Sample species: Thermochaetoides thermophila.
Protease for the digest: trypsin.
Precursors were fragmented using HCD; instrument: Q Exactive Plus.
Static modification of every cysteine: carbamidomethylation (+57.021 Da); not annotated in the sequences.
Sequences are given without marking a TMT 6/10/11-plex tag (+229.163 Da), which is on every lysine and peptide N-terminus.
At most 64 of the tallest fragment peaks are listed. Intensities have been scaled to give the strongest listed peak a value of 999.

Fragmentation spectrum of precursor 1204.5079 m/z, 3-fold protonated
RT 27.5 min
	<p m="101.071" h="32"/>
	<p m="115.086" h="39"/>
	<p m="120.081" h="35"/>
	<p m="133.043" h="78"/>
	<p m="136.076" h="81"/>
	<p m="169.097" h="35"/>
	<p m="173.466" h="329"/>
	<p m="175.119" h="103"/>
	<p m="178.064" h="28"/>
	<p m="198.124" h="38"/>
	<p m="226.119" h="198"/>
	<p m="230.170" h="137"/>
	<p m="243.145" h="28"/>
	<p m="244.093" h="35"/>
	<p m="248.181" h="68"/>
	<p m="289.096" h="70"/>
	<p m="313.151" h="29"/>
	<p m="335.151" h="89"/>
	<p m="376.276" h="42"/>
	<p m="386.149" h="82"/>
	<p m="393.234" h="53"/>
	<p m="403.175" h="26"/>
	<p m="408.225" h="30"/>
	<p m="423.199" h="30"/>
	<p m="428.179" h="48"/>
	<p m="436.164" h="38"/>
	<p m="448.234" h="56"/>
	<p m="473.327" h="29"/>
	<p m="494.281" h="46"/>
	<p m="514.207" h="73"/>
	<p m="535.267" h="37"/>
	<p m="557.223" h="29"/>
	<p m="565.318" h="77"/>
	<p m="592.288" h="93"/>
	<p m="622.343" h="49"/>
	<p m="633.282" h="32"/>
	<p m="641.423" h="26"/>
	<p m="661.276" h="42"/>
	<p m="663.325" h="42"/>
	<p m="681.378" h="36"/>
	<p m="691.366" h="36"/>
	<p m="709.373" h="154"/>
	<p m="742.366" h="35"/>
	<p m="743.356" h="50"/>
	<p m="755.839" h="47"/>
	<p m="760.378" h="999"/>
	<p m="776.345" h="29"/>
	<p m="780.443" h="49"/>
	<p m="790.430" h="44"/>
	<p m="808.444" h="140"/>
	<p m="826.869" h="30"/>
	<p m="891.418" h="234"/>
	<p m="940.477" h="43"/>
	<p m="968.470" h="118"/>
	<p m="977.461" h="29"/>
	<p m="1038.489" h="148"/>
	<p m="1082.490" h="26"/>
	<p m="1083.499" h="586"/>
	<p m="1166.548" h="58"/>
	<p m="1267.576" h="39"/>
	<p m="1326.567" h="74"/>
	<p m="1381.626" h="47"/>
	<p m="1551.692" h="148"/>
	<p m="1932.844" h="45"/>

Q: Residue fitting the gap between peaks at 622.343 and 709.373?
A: Difference 87.030, in line with serine (S) (residue mass 87.032).

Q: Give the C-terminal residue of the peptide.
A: Arginine (R).

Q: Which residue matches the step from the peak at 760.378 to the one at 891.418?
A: Gap 131.040: methionine (M), residue mass 131.040.

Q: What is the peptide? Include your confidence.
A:
- YTAGSVCDPSNEECCTPQCQFMPAGSICR (prob. 0.99)

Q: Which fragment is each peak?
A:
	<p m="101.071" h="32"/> immonium Q
	<p m="115.086" h="39"/> none
	<p m="120.081" h="35"/> immonium F
	<p m="133.043" h="78"/> immonium C(cam)
	<p m="136.076" h="81"/> immonium Y
	<p m="169.097" h="35"/> internal PA
	<p m="173.466" h="329"/> none
	<p m="175.119" h="103"/> y1
	<p m="178.064" h="28"/> none
	<p m="198.124" h="38"/> internal PQ-CO
	<p m="226.119" h="198"/> internal PQ
	<p m="230.170" h="137"/> cleaved tag
	<p m="243.145" h="28"/> none
	<p m="244.093" h="35"/> internal NE
	<p m="248.181" h="68"/> none
	<p m="289.096" h="70"/> internal QC
	<p m="313.151" h="29"/> internal PAGS
	<p m="335.151" h="89"/> y2
	<p m="376.276" h="42"/> none
	<p m="386.149" h="82"/> internal PQC
	<p m="393.234" h="53"/> b1
	<p m="403.175" h="26"/> none
	<p m="408.225" h="30"/> none
	<p m="423.199" h="30"/> none
	<p m="428.179" h="48"/> internal PSNE
	<p m="436.164" h="38"/> internal CQF
	<p m="448.234" h="56"/> y3
	<p m="473.327" h="29"/> none
	<p m="494.281" h="46"/> b2
	<p m="514.207" h="73"/> internal PQCQ
	<p m="535.267" h="37"/> y4
	<p m="557.223" h="29"/> internal PSNEE
	<p m="565.318" h="77"/> b3
	<p m="592.288" h="93"/> y5
	<p m="622.343" h="49"/> b4
	<p m="633.282" h="32"/> none
	<p m="641.423" h="26"/> none
	<p m="661.276" h="42"/> internal PQCQF
	<p m="663.325" h="42"/> y6
	<p m="681.378" h="36"/> a5
	<p m="691.366" h="36"/> b5-H2O
	<p m="709.373" h="154"/> b5
	<p m="742.366" h="35"/> y7-H2O
	<p m="743.356" h="50"/> y7-NH3
	<p m="755.839" h="47"/> none
	<p m="760.378" h="999"/> y7
	<p m="776.345" h="29"/> y13++
	<p m="780.443" h="49"/> a6
	<p m="790.430" h="44"/> b6-H2O
	<p m="808.444" h="140"/> b6
	<p m="826.869" h="30"/> y14++
	<p m="891.418" h="234"/> y8
	<p m="940.477" h="43"/> a7
	<p m="968.470" h="118"/> b7
	<p m="977.461" h="29"/> none
	<p m="1038.489" h="148"/> y9
	<p m="1082.490" h="26"/> none
	<p m="1083.499" h="586"/> b8
	<p m="1166.548" h="58"/> y10
	<p m="1267.576" h="39"/> b10
	<p m="1326.567" h="74"/> y11
	<p m="1381.626" h="47"/> b11
	<p m="1551.692" h="148"/> y13
	<p m="1932.844" h="45"/> none

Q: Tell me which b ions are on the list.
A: b1, b2, b3, b4, b5, b6, b7, b8, b10 and b11.

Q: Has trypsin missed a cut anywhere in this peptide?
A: No missed sites.

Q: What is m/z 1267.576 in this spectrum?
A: The signal at m/z 1267.576 corresponds to b10, namely the first 10 residues (YTAGSVCDPS), charge 1+.

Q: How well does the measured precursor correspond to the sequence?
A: The m/z should be 1204.5045 in theory, so the error is +2.8 ppm.